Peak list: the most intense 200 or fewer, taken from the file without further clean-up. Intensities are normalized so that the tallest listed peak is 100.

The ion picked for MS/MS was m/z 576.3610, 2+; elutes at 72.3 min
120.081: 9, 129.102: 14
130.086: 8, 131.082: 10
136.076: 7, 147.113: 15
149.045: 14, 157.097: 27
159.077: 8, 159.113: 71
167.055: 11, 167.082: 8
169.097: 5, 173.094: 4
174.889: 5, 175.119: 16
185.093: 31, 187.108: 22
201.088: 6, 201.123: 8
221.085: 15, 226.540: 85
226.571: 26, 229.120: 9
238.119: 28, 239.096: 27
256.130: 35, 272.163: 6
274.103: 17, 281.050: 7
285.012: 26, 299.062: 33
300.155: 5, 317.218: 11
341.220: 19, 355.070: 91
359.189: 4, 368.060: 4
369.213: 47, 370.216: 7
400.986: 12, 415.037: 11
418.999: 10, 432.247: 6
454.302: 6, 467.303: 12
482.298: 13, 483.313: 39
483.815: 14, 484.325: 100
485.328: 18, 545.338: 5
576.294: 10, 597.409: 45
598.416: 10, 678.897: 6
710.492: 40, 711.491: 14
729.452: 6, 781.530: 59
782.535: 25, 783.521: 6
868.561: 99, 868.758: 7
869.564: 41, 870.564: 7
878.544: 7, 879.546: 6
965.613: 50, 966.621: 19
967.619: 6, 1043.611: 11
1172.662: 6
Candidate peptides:
1. SVPSALIPLVR (99%)
Modified residues: none
Elemental formula: C53H94N14O14
Calculated monoisotopic mass: 1150.7074 Da
Precursor mass error: +0.0 ppm
Matched intensity: 61%
Backbone bonds with an ion: 7 of 10
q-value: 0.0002
From protein: Very-long-chain (3R)-3-hydroxyacyl-CoA dehydratase (FOMPIDRAFT_1021776, S8EH73)
Location: 86-96
Observed mass: 1150.707 Da
Ion assignments:
131.08 int(SA-CO)
157.10 int(PS-CO)
159.08 int(SA)
159.11 a2
167.08 int(PS-H2O)
169.10 b2-H2O
175.12 y1
185.09 int(PS)
187.11 b2
238.12 int(PSA-H2O)
256.13 int(PSA)
272.16 int(SAL)
369.21 int(PSAL)
370.22 int(PSAL) M+1
467.30 y4-NH3
482.30 int(PSALI)
483.31 y9++
483.82 y9++ M+1
484.33 y4
485.33 y4 M+1
597.41 y5
598.42 y5 M+1
710.49 y6
711.49 y6 M+1
781.53 y7
782.54 y7 M+1
868.56 y8
869.56 y8 M+1
870.56 y8 M+2
965.61 y9
966.62 y9 M+1
967.62 y9 M+2
Looks chimeric with: VSADIAEADKAILDGLK/3 at m/z 576.98, with y1 147.11, y3 317.22, y4 432.25, y7 729.45, y10 1043.61

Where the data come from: The biological material was derived from Fomitopsis pinicola. The digest was prepared with trypsin. Instrument | Orbitrap Exploris 480.